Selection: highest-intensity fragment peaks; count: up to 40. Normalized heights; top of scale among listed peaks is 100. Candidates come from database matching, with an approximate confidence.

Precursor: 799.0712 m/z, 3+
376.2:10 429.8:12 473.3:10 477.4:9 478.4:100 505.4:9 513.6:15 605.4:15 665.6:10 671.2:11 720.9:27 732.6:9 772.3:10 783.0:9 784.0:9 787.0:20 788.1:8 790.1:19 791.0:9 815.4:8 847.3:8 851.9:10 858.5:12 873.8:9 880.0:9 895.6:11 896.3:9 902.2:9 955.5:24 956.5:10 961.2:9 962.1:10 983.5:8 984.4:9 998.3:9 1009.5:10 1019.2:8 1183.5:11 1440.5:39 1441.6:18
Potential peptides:
#1 DPTFDTITYEWAPPGVTQK[TMT6plex], probability 90%
Elemental formula: C108[13C]4H164N23[15N]O34
Error: -1.2 ppm
Organism: Homo sapiens
Residues whose order the peaks leave open: D1-Y9, W11-A12, P14-V16, T17-Q18
Fragment ions: 376.2 [y(1)], 429.8 [y(6)(2+)], 478.4 [y(7)(2+)], 605.4 [y(3)], 671.2 [y(10)(2+)], 720.9 [b(12)(2+)], 772.3 [b(7)-18], 858.5 [y(6)], 955.5 [y(7)], 956.5 [y(7) isotope], 1183.5 [b(10)], 1440.5 [b(12)], 1441.6 [b(12) isotope]

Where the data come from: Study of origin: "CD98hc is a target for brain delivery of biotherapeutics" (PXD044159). The sample was sourced from Homo sapiens. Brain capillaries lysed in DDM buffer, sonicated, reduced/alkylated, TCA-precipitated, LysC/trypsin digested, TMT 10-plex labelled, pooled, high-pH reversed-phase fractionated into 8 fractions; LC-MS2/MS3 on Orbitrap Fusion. Protease for the digest: trypsin. Acquisition details: instrument Orbitrap Fusion, fragmentation CID. Fragments were measured at unit resolution, so match them within 0.5 m/z.